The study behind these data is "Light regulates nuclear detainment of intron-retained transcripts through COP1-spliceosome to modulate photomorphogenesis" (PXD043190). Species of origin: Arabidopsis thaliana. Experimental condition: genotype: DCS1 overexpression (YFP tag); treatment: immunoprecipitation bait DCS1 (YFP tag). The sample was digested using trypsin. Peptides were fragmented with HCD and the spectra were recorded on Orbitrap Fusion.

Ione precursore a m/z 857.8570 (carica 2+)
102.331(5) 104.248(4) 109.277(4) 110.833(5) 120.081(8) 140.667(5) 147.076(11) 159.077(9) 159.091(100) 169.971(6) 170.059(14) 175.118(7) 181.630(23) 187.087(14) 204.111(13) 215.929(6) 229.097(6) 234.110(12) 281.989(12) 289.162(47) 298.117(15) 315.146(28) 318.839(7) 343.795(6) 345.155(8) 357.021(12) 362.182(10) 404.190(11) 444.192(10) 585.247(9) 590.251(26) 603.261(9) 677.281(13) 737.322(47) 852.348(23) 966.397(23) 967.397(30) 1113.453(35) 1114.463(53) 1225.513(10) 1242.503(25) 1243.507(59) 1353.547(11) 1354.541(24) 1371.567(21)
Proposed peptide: SAWQEFNDFGEDGGR - firm
Modified residues: none
Molecular formula: C74H99N21O27
Calculated monoisotopic mass: 1713.7019 Da
Intensity explained: 50%
Precursor neutral mass: 1713.699 Da
Specificity: one end was not made by the enzyme
Order not shown by the fragments: S1-A2, G10-E11
Peak identities:
immonium F 120.081
b2 159.077
immonium W 159.091
y1 175.118
y3 289.162
int(WQ) 315.146
b3 345.155
y4 404.190
y6 590.251
y12-NH3++ 677.281
y7 737.322
y8 852.348
y9 966.397
y10 1113.453
y11 1242.503
y12-NH3 1353.547